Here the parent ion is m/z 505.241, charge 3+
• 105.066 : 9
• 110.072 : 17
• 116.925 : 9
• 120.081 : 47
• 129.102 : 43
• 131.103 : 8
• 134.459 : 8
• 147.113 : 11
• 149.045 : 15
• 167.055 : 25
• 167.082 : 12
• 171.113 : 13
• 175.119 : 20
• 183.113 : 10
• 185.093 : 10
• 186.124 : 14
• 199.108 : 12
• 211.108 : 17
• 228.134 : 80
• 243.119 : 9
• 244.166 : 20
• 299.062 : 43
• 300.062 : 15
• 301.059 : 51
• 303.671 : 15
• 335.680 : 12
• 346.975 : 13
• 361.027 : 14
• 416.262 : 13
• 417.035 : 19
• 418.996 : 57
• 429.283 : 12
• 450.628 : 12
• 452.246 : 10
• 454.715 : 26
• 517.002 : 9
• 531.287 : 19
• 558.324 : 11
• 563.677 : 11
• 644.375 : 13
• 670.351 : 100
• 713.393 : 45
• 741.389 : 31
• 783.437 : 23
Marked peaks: none made
Match: none found
Measured neutral mass: 1512.701 Da

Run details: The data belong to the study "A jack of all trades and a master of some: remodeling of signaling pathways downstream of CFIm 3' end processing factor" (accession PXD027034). Species sampled: Homo sapiens. Sample conditions: material: cultured cells (cell line). The measurements were made on Q Exactive HF.